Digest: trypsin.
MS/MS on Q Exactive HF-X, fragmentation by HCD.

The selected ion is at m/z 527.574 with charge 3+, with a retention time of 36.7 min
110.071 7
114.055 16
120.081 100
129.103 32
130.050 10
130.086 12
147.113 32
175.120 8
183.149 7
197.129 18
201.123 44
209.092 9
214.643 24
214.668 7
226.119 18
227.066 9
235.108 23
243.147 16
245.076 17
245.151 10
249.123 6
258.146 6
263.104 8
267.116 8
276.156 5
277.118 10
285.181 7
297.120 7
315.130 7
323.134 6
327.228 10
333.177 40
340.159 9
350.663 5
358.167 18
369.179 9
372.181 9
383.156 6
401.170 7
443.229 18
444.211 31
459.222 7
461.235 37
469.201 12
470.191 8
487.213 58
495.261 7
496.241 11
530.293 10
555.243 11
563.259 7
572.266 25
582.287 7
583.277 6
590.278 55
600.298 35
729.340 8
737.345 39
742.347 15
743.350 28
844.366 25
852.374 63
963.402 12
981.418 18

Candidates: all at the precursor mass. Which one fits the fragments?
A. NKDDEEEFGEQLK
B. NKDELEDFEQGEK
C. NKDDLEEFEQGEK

B = NKDELEDFEQGEK. The b and y ions that match come to 3 for A, 15 for B and 10 for C.

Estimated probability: 99%
Fragment assignments:
| m/z | ion |
|---|---|
| 120.081 | imm(F) |
| 129.103 | y1-H2O |
| 130.086 | y1-NH3 |
| 147.113 | y1 |
| 226.119 | b2-NH3 |
| 227.066 | internal DE-H2O |
| 235.108 | b4-H2O²⁺ |
| 243.147 | b2 |
| 245.076 | internal DE |
| 249.123 | internal FE-CO |
| 258.146 | y2-H2O |
| 263.104 | internal DF |
| 276.156 | y2 |
| 277.118 | internal FE |
| 297.120 | internal EQG-H2O |
| 315.130 | internal EQG |
| 333.177 | y3 |
| 340.159 | b3-H2O |
| 358.167 | b3 |
| 369.179 | y6²⁺ |
| 443.229 | y4-H2O |
| 444.211 | y4-NH3 |
| 459.222 | a4 |
| 461.235 | y4 |
| 469.201 | b4-H2O |
| 470.191 | b4-NH3 |
| 487.213 | b4 |
| 572.266 | y5-H2O |
| 582.287 | b5-H2O |
| 583.277 | b5-NH3 |
| 590.278 | y5 |
| 600.298 | b5 |
| 729.340 | b6 |
| 737.345 | y6 |
| 844.366 | b7 |
| 852.374 | y7 |
| 963.402 | y8-H2O |
| 981.418 | y8 |